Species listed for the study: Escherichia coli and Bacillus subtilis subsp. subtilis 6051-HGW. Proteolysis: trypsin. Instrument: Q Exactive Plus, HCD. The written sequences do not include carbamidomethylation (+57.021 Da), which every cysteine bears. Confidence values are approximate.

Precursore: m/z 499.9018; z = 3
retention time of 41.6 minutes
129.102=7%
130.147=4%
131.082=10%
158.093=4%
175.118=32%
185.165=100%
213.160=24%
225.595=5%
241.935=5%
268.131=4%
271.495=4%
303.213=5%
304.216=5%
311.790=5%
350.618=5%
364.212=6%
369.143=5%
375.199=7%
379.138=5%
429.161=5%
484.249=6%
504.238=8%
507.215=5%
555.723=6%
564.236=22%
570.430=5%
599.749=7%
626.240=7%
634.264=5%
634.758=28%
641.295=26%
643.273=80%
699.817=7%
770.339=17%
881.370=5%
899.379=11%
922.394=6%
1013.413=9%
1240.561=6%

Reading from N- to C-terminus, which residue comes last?
The residue is arginine (R).

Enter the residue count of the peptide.
It contains 13 residues.

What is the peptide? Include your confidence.
VLSANNEEHEAER
Posterior probability: 0.99
Also possible: none close

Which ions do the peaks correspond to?
158.09: y1-NH3+, 175.12: y1+, 185.17: a2+, 213.16: b2+, 375.20: y3+, 504.24: y4+, 507.22: y8++, 555.72: y9-NH3++, 564.24: y9++, 599.75: y10++, 634.26: y11-H2O++, 634.76: y11-NH3++, 641.30: y5+, 643.27: y11++, 699.82: y12++, 770.34: y6+, 881.37: y7-H2O+, 899.38: y7+, 1013.41: y8+

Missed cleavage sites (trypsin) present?
Zero missed sites.